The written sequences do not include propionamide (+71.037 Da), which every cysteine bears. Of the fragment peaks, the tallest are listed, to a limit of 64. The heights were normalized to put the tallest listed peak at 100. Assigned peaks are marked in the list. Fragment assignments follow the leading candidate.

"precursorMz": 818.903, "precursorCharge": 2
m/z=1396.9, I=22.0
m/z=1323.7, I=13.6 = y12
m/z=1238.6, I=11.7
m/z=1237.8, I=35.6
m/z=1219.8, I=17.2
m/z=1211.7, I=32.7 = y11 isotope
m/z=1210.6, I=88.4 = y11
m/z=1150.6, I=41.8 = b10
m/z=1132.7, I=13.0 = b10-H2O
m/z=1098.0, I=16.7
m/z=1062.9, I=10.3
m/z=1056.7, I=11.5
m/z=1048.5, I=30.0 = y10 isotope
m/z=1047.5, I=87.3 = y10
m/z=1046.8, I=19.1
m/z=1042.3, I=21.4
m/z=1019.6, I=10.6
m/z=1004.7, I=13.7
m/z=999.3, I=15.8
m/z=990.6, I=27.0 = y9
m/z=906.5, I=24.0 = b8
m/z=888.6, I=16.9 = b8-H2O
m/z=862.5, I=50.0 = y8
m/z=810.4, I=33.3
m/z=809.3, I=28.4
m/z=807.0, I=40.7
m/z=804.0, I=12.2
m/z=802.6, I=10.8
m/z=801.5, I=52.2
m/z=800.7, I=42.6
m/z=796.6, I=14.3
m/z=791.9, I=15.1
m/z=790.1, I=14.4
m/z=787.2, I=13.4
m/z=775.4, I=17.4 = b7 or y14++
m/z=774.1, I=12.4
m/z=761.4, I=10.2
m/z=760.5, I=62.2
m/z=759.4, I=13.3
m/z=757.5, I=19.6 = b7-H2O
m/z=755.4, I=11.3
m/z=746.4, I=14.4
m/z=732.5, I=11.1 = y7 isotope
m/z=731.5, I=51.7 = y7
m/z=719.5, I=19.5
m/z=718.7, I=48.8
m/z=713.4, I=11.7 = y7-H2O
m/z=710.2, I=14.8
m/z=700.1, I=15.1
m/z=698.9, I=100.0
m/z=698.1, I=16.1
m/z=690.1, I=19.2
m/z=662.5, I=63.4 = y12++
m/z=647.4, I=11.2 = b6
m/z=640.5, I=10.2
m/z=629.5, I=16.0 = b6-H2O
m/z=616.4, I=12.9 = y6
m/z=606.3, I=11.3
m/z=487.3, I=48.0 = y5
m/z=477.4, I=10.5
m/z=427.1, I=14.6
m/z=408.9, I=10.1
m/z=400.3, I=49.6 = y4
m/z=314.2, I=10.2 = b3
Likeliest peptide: SILIYGQMDESPGAR [0.99]
Mods: none
Formula: C70H113N19O24S
Monoisotopic mass: 1635.7927 Da
Bonds covered: 9 of 14
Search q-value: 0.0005
Measured neutral mass: 1635.791 Da
Residues the ladder does not order: S1-L3, P12-R15

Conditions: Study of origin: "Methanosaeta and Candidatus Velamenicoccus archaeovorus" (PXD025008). Experimental condition: run type: fraction series; organism: Methanosaeta and Candidatus Velamenicoccus archaeovorus (enrichment culture); material: cells; medium: methanogenic medium with limonene as carbon source; fraction: gel slice 01. Peptides were generated by digestion with trypsin. Instrument: LTQ Orbitrap Velos (fragmentation by CID). Expect fragment mass errors of up to 0.5 m/z.